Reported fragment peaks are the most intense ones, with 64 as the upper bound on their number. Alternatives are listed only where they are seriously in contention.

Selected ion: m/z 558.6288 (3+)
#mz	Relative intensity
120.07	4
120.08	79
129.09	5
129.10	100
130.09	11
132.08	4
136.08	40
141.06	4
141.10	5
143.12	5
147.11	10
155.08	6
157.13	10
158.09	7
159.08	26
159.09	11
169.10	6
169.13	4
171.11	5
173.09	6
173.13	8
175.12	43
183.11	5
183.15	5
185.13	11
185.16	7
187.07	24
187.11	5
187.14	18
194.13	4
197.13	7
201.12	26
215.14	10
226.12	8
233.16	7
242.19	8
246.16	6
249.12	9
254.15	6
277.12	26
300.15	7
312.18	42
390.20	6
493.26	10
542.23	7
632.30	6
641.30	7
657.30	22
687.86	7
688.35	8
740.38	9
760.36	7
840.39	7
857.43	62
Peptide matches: {"DALFELKPQWAEAR": "99%"}
Modifications: none
Formula: C77H116N20O22
Share of listed intensity explained: 38%
Bond coverage: 7 of 13
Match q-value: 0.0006
Taxon: Phaeocystis antarctica
Identified fragments: 120.08: imm. F, 158.09: y1-17, 159.08: a2, 159.09: imm. W, 175.12: y1, 187.07: b2, 246.16: y2, 300.15: b3, 390.20: LFE internal, 493.26: y8^2, 687.86: y11^2, 760.36: y6, 840.39: y7-17, 857.43: y7

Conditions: Biological source: Phaeocystis antarctica. Tryptic digests of culture proteins; trap and C18 reverse-phase nano-LC (140 min gradient) on a Q Exactive Orbitrap, data-dependent top-10 MS2, label-free. Proteins were subjected to digestion with trypsin. Recorded on Q Exactive.